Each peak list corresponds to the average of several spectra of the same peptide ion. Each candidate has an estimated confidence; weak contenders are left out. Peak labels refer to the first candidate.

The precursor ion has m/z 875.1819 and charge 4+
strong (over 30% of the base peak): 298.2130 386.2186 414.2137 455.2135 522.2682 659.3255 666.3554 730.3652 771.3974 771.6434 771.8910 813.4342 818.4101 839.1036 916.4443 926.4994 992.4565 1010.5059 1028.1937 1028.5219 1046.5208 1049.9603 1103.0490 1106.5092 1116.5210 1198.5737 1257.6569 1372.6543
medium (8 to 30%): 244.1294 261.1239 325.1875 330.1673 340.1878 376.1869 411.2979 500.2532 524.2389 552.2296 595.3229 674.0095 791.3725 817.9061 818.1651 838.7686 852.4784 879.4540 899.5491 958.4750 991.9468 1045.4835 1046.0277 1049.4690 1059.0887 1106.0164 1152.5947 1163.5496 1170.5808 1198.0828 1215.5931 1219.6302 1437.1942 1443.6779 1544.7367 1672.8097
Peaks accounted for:
y6+++ 244.1294
internal NPL 325.1875
y5++ 330.1673
internal PLE 340.1878
internal PLED 455.2135
y4 522.2682
y5 659.3255
y6 730.3652
y7 916.4443
y8 1045.4835
y9 1116.5210
y10-NH3 1198.5737
y10 1215.5931
Rank 1: GVWPLEDNPLVNAPHIQN(mmts)ELVAEWAHPYSR - 60%

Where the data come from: The sample derives from Escherichia coli. Ion dissociation was performed by HCD.